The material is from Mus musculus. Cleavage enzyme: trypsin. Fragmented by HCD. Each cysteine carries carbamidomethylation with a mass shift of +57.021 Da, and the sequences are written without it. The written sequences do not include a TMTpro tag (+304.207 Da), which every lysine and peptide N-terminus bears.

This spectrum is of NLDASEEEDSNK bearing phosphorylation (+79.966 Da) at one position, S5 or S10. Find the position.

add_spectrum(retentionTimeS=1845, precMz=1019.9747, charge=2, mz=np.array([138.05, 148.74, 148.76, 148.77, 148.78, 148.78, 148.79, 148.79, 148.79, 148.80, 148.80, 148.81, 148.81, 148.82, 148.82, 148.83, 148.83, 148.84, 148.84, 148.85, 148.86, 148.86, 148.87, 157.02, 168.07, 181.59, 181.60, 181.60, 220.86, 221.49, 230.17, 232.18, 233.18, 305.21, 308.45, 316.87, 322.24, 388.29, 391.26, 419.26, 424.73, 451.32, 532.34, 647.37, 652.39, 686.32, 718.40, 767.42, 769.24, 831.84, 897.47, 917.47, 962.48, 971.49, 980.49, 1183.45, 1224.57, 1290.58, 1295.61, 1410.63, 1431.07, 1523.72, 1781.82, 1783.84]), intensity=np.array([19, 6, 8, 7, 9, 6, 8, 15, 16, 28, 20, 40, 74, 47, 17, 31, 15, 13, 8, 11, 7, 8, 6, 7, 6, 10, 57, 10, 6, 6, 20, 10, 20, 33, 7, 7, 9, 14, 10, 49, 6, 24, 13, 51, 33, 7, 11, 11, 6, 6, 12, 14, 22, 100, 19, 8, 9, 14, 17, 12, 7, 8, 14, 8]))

The modified site is S5, giving NLDAS[Phospho]EEEDSNK. Agreement with y3 at 652.39 and y4 at 767.42 is found for S5 but not for S10.

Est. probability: 99%
Marked peaks: 647.37 is b3, 419.26 is b1, 305.21 is tag ion, 652.39 is y3, 451.32 is y1, 532.34 is b2, 718.40 is b4, 767.42 is y4, 391.26 is a1